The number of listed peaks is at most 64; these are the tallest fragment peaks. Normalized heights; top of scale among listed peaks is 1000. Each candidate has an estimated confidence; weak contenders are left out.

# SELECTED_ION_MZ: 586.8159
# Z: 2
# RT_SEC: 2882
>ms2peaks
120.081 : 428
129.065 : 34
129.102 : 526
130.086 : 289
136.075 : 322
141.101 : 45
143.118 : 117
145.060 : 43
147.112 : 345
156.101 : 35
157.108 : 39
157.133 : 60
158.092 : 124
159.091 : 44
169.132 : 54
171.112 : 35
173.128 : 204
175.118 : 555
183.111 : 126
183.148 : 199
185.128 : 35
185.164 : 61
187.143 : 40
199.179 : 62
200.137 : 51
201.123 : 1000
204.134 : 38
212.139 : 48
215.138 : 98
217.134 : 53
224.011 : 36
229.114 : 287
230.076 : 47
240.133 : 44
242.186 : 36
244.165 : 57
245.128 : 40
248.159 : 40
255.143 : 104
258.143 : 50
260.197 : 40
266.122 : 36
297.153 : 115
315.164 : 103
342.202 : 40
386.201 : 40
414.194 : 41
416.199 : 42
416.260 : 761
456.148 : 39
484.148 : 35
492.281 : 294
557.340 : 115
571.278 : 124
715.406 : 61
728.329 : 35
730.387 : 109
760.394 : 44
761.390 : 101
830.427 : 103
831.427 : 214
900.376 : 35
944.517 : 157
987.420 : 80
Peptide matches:
1. DILTTHPFTK [99%]
Modifications: none; Chemical formula: C54H85N13O16; Monoisotopic mass: 1171.6237 Da; Precursor mass error: -5.5 ppm; Share of listed intensity explained: 44%; Residues whose order the peaks leave open: D1-I2, T5-H6, P7-F8
Matched peaks: a2 (201.123), y1-H2O (129.102), imm. F (120.081), y1 (147.112), y4 (492.281), y1-NH3 (130.086), b2 (229.114), y7 (831.427), y8 (944.517), y6 (730.387), b7-H2O (760.394), b3 (342.202), y2 (248.159)

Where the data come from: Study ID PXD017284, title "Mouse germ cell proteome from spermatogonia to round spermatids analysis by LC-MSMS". Source species: Mus musculus. Conditions of this sample: material: male germ cells; fraction: fraction 3. Cleavage enzyme: trypsin. Acquired on Q Exactive HF with HCD.